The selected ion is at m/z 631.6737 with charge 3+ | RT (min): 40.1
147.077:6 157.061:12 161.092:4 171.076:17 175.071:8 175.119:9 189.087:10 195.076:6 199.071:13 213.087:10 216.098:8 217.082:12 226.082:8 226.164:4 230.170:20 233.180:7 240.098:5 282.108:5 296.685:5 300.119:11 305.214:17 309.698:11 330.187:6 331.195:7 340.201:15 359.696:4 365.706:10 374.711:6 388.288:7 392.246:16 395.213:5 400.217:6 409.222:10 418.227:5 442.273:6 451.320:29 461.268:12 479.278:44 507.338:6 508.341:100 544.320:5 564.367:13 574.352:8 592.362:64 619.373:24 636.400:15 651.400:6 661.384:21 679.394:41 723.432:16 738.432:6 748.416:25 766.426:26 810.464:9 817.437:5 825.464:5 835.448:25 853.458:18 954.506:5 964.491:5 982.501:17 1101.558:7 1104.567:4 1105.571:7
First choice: (+304.21)-SSLSSSETSSQGK(+304.21) (high)
Modifications: a TMTpro tag on the N-terminus and a TMTpro tag on K13
Calculated monoisotopic mass: 1891.9984 Da
Precursor mass error: +0.5 ppm
Explained intensity: 75%
Stretches of unproven order: none
What each peak is:
147.077  internal SS-CO
157.061  internal SS-H2O
161.092  internal TS-CO
171.076  internal TS-H2O
175.071  internal SS
189.087  internal TS
199.071  internal SE-H2O
216.098  internal SQ
217.082  internal SE
226.164  y1++
305.214  tag ion
392.246  b1+
451.320  y1+
461.268  b2-H2O+
479.278  b2+
508.341  y2+
564.367  a3+
574.352  b3-H2O+
592.362  b3+
619.373  y3-NH3+
636.400  y3+
651.400  a4+
661.384  b4-H2O+
679.394  b4+
723.432  y4+
738.432  a5+
748.416  b5-H2O+
766.426  b5+
810.464  y5+
825.464  a6+
835.448  b6-H2O+
853.458  b6+
954.506  a7+
964.491  b7-H2O+
982.501  b7+

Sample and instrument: The biological source of the sample is Rattus norvegicus. Experimental condition: strain: Wistar (RjHan:WI), male; material: liver; fraction: 2. Peptides were generated by digestion with trypsin. These are HCD spectra acquired on Q Exactive HF.